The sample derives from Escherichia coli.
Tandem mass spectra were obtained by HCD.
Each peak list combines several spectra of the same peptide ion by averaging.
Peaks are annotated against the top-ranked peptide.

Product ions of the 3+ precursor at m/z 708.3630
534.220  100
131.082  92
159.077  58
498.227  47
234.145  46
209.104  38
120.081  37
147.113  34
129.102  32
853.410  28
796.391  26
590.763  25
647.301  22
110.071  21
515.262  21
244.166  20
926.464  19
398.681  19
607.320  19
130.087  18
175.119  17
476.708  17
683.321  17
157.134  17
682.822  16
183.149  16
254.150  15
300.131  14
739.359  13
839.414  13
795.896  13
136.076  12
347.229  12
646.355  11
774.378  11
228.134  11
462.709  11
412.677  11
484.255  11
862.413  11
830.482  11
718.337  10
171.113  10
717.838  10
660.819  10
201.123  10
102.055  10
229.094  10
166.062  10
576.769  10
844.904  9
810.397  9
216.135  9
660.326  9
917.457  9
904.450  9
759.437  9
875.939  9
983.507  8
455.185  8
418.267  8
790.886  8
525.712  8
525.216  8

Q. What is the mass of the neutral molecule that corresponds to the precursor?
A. Taking the proton mass 1.00728 off the m/z and then multiplying by 3 gives 2122.067 Da.

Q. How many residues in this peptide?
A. Length: 20 residues.

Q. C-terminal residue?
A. Lysine (K).

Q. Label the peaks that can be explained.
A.
| m/z | ion |
|---|---|
| 147.113 | y1 |
| 234.145 | y2 |
| 347.229 | y3 |
| 418.267 | y4 |
| 646.355 | y6 |
| 759.437 | y7 |
| 790.886 | y14^2 |
| 926.464 | y17^2 |
| 159.077 | b2 |
| 129.102 | y1-H2O |
| 130.087 | y1-NH3 |
| 216.135 | y2-H2O |
| 201.123 | y4-NH3^2 |
| 917.457 | y17-H2O^2 |
| 254.150 | b3-H2O |
| 131.082 | a2 |
| 244.166 | a3 |
| 300.131 | int. NNA |

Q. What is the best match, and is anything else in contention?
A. SALGTLNEQDLLALNNALSK with a potassium ion in place of a proton (+37.956 Da); the site is not settled (confident, 99%)

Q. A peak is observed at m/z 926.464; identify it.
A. The ion y17^2 accounts for m/z 926.464: the last 17 residues (GTLNEQDLLALNNALSK), charge 2+.

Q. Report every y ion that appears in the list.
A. y1, y2, y3, y4, y6, y7, y14 and y17.

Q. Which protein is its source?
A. Outer membrane protein TolC (tolC, P02930), residues 424 to 443.

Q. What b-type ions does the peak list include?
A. b2.